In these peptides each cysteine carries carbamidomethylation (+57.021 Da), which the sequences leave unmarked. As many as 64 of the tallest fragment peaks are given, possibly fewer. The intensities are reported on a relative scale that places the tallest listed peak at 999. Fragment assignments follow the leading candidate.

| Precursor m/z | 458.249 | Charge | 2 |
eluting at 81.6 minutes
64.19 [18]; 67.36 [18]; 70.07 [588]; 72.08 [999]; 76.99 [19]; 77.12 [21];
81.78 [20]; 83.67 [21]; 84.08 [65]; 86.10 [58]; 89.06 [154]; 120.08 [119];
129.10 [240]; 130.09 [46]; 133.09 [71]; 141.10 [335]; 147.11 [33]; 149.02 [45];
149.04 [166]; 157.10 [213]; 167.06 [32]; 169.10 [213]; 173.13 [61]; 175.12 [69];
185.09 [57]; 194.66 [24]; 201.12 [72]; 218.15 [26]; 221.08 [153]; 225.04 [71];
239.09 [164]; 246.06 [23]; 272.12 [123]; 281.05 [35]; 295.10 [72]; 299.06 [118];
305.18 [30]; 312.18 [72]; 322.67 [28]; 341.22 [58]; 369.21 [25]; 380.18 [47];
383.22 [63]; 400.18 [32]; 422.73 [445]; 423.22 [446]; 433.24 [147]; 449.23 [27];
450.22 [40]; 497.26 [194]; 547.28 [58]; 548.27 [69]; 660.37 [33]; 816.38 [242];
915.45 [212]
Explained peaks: 147.11 (y1 +K), 218.15 (y2 +A), 305.18 (y3 +S), 433.24 (y5 +GA), 547.28 (y6 +N), 660.37 (y7 +L), 422.73 (y9 2+ +PS), 169.10 (b2 +AP), 369.21 (b4 +SL), 129.10 (y1-H2O), 130.09 (y1-NH3), 201.12 (y2-NH3), 141.10 (a2), 341.22 (a4), 70.07 (imm. P), 84.08 (imm. K-NH3), 86.10 (imm. L/I)
Top hit: APSLNGASAK [confident]
Modifications: none
Intensity explained: 36%
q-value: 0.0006
From protein: Glutamyl-tRNA(Gln) amidotransferase subunit A (gatA, P56114)
Residues: 37-46
Protein's organism: Helicobacter pylori
Precursor neutral mass: 914.483 Da
Residues the ladder does not order: G6-A7
Probable second peptide in the scan: VGDFNAHR, 2+, precursor 458.23. Ions: 157.10 (b2), 175.12 (y1), 272.12 (b3), 312.18 (y2), 383.22 (y3), 497.26 (y4), 816.38 (y7)

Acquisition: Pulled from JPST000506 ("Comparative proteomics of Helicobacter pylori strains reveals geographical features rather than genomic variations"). Proteolysis was carried out with trypsin.